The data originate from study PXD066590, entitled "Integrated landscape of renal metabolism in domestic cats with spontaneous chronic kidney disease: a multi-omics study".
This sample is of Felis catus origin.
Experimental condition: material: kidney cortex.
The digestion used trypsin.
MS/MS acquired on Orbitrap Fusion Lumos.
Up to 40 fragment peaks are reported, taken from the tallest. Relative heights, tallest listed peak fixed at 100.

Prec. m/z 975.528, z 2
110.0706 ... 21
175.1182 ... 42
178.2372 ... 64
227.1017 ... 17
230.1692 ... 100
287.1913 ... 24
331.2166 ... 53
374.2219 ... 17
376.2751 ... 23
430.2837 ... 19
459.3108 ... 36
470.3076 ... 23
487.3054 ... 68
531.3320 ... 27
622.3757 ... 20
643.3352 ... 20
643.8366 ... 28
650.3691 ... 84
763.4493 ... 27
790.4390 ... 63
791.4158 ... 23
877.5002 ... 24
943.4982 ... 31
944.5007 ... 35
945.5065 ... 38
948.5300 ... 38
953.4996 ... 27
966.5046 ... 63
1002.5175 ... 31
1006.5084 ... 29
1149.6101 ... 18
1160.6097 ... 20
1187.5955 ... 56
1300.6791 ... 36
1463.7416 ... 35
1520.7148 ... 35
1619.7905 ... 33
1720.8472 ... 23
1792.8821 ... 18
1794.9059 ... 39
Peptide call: (+229.16)-GSIYIGGAPDVSTLTGGR (very strong, 99%)
Modifications: a TMT 6/10/11-plex tag on the N-terminus
Matched intensity: 50%
Protein match: Heparan sulfate proteoglycan 2 (HSPG2, A0ABI8AJX6)
Taxon: Felis catus
Observed mass: 1949.041 Da
Order not fixed by the main ion series: P9-D10, V11-G17
Assigned peaks:
175.1182	y(1)
230.1692	intact tag
287.1913	b(1)
374.2219	b(2)
459.3108	a(3)
487.3054	b(3)
622.3757	a(4)
650.3691	b(4)
763.4493	b(5)
790.4390	y(8)
877.5002	b(7)
948.5300	b(8)
1002.5175	y(10)
1160.6097	b(10)
1187.5955	y(13)
1300.6791	y(14)
1463.7416	y(15)